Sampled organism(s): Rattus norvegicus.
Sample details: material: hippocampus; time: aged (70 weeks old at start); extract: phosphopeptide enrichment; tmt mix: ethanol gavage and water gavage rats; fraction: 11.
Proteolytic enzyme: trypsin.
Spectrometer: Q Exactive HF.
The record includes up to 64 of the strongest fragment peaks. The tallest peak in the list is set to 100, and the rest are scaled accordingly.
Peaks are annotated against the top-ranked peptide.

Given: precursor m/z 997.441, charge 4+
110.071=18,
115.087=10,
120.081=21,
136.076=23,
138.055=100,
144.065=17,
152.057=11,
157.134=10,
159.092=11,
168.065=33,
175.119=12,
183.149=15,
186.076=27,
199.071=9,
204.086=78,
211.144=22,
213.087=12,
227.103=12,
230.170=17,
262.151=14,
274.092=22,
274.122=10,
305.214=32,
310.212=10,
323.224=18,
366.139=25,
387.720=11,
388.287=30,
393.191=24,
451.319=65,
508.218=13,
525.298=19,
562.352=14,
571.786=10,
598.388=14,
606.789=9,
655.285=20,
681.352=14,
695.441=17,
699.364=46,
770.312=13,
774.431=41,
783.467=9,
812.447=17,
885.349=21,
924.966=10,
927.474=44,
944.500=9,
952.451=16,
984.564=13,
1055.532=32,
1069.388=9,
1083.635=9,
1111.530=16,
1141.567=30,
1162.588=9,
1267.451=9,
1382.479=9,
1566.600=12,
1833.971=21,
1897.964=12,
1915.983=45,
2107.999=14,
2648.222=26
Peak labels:
  120.081 immonium F
  136.076 immonium Y
  175.119 y1
  262.151 y2
  305.214 whole tag
  310.212 PLV internal
  393.191 y3
  508.218 y4
  525.298 b2
  655.285 y5
  681.352 b4-H2O
  699.364 b4
  770.312 y6
  774.431 PDEK[+304.2071] internal
  812.447 b5
  927.474 b6
  984.564 PDEK[+304.2071]PL internal
  1055.532 b7
  1069.388 y9-H3PO4
  1897.964 b12-H2O
  1915.983 b12
ID: [+304.2071]-GYSSLDQSPDEK[+304.2071]PLVALDT[+79.9663]DS[+79.9663]DDDFDMSR
Certainty: probable
Alternative assignments: [+304.2071]-GYSSLDQS[+79.9663]PDEK[+304.2071]PLVALDTDS[+79.9663]DDDFDMSR [unlikely]
These differ only in where the modification sits.
Modified residues: a TMTpro tag on the N-terminus, a TMTpro tag on K12, phosphorylation on T19 and phosphorylation on S21
Calculated mass: 3985.7351 Da
Bond coverage: 12 of 28
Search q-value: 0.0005
Observed mass: 3985.735 Da